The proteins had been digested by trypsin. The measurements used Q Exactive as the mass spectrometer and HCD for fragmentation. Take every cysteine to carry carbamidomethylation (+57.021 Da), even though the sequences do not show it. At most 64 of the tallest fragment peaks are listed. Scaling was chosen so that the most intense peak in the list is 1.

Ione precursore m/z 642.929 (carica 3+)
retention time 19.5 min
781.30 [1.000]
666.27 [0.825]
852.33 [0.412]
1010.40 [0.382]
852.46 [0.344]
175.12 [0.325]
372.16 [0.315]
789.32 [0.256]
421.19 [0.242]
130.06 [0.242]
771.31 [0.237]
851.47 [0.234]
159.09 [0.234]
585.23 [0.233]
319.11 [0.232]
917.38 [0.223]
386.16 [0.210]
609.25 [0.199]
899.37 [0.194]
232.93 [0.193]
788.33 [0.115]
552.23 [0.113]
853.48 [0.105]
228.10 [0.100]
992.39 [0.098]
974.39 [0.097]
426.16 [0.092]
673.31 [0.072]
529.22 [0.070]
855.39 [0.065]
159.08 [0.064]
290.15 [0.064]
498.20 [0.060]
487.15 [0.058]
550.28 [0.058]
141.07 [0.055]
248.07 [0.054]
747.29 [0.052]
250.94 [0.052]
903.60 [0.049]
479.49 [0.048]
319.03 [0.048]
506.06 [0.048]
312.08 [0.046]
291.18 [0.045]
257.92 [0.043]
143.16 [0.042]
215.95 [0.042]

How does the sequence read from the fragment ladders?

Precursor record: m/z 642.929 | charge 3+ | neutral mass 1925.765 Da.

y ladder as read from the C-terminus, with water plus a proton (19.018) as the base:
y1 175.12: +156.10 = R
y2 290.15: +115.03 = D
y3 421.19: +131.04 = M
y4 552.23: +131.04 = M
y5 609.25: +57.02 = G
y6 666.27: +57.02 = G
y7 781.30: +115.03 = D
y8 852.33: +71.03 = A
y10 1010.40: +158.07 = tentatively A + S, or G + T, order unknown
Last y ion to whole peptide (MH+): 916.37 = a stretch of undetermined residues

Start at 1.007 (a proton) and follow the b series from the N-terminus:
b? 789.32: +788.31 = a stretch of undetermined residues
b? 917.38: +128.06 = Q
b? 974.39: +57.01 = G

b 974.39 plus y 852.33 differs from the neutral mass plus two protons by 101.06 = T

Result: <788.31>QGTADGGMMDR, incomplete where a mass is shown.

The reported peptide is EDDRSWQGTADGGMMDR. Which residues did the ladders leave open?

788.31 Da is EDDRSW, whose residues add up to 788.309.
The peptide's calculated mass is 1925.763 Da.

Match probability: 99%
Fragment ions: 781.30 -> y7+ | 666.27 -> y6+ | 852.33 -> y8+ | 1010.40 -> y10+ | 175.12 -> y1+ | 789.32 -> b6+ | 421.19 -> y3+ | 771.31 -> b6-H2O+ | 159.09 -> imm(W) | 585.23 -> b5-H2O+ | 917.38 -> b7+ | 386.16 -> b6-H2O++ | 609.25 -> y5+ | 899.37 -> y16++ | 552.23 -> y4+ | 992.39 -> y10-H2O+ | 974.39 -> b8+ | 529.22 -> b9-H2O++ | 159.08 -> internal-GT | 290.15 -> y2+ | 498.20 -> b4-H2O+ | 141.07 -> internal-GT-H2O